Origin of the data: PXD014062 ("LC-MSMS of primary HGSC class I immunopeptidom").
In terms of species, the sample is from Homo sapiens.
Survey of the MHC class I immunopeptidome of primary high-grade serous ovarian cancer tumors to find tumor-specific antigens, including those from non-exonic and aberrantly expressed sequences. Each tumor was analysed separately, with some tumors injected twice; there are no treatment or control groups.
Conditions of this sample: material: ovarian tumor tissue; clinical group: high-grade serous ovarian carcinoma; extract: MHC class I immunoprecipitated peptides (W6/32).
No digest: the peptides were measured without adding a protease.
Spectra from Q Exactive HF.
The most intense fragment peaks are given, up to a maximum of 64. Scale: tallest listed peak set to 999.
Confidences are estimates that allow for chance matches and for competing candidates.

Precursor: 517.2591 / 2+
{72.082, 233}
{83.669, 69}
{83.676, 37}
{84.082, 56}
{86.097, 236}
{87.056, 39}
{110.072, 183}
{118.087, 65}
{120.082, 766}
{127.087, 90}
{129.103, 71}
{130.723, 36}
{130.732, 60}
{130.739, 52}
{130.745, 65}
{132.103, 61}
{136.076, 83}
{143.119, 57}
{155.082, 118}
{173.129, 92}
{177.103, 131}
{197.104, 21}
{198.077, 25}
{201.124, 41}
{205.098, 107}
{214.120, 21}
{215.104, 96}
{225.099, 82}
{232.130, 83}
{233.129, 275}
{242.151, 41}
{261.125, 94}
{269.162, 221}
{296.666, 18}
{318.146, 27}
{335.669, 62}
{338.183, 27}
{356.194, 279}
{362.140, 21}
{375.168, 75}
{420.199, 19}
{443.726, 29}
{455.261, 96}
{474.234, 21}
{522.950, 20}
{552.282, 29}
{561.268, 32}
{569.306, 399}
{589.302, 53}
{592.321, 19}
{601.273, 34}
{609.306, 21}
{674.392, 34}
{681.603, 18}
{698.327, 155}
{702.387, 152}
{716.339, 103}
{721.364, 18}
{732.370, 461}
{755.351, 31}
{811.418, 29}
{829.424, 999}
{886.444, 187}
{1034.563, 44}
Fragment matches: {"y1": 132.10, "y2": 269.16, "y3": 356.19, "y4": 455.26, "y5": 569.31, "y6": 732.37, "y7": 829.42, "y8": 886.44, "y8^2": 443.73, "b2": 205.10, "y3-18": 338.18, "y5-17": 552.28, "y7-18": 811.42, "a2": 177.10, "internal-GP-28": 127.09, "internal-GP": 155.08, "internal-SH-28": 197.10, "internal-NV": 214.12, "internal-SH": 225.10, "internal-PY-28": 233.13, "internal-PY": 261.13, "internal-GPY": 318.15, "internal-PYN": 375.17, "internal-PYNV": 474.23, "internal-PYNVS": 561.27, "internal-PYNVSH": 698.33, "immonium V": 72.08, "immonium L/I": 86.10, "immonium N": 87.06, "immonium H": 110.07, "immonium F": 120.08, "immonium Y": 136.08}
Peptide: FGPYNVSHL (confidence 99%)
Modifications: none
Elemental formula: C49H68N12O13
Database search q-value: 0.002
Species: Homo sapiens
Order not fixed by the main ion series: none